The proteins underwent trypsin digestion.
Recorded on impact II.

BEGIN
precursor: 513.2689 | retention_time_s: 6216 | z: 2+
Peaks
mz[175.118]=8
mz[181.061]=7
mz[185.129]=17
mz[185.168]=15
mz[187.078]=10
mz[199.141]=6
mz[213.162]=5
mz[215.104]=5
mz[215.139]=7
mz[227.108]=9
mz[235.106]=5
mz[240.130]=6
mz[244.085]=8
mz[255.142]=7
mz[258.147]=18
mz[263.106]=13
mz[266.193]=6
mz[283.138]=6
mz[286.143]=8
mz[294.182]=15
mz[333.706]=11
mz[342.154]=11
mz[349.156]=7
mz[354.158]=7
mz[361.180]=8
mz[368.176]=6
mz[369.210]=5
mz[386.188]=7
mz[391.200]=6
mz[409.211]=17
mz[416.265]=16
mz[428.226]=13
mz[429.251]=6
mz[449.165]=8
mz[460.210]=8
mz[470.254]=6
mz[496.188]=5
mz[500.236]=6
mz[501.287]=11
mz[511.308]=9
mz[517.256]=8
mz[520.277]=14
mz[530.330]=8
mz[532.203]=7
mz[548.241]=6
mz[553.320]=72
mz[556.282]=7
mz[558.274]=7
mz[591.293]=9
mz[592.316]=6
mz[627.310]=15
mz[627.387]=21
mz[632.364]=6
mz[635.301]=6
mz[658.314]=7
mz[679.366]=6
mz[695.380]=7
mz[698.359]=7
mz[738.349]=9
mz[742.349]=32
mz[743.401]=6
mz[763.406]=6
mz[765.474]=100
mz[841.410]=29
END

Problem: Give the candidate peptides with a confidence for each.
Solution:
#1 ALVDAFDFK, high, 99%

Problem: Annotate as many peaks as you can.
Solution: 742.349 (y6); 841.410 (y7); 409.211 (y3); 185.129 (b2); 294.182 (y2); 627.310 (y5); 556.282 (y4); 470.254 (b5); 391.200 (y3-H2O)

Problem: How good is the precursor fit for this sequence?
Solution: With a calculated m/z of 513.2687, the error comes to +0.3 ppm.